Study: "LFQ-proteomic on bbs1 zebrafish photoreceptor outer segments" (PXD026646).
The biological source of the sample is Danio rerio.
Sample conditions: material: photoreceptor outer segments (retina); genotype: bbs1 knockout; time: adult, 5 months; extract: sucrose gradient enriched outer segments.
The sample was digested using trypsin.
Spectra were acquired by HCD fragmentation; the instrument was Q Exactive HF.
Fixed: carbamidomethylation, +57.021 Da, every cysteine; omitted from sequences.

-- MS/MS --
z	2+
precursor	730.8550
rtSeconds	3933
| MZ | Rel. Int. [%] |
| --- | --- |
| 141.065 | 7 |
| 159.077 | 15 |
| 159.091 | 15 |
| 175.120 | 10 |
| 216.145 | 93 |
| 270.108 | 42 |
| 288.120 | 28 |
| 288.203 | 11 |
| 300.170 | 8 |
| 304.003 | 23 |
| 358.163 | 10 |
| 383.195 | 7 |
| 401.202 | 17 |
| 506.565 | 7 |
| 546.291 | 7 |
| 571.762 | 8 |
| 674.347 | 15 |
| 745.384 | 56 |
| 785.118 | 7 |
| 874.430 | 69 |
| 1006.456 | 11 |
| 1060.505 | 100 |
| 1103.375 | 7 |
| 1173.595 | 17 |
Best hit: ASELWEAQEELR (prob. 99%)
Modified residues: none; Chemical formula: C63H97N17O23; Calculated monoisotopic mass: 1459.6943 Da; Precursor error: +0.8 ppm; Explained intensity: 72%; Backbone bonds with an ion: 9 of 11; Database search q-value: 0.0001; From protein: Uncharacterized protein ccdc136b isoform X1 (ccdc136b, A0A8M2BBU7); Protein positions: 167-178; Observed mass: 1459.695 Da
Identified fragments: 141.07 = b2-H2O | 159.08 = b2 | 159.09 = immonium W | 175.12 = y1 | 270.11 = b3-H2O | 288.12 = b3 | 288.20 = y2 | 300.17 = LW internal | 383.20 = b4-H2O | 401.20 = b4 | 546.29 = y4 | 674.35 = y5 | 745.38 = y6 | 874.43 = y7 | 1060.51 = y8 | 1173.60 = y9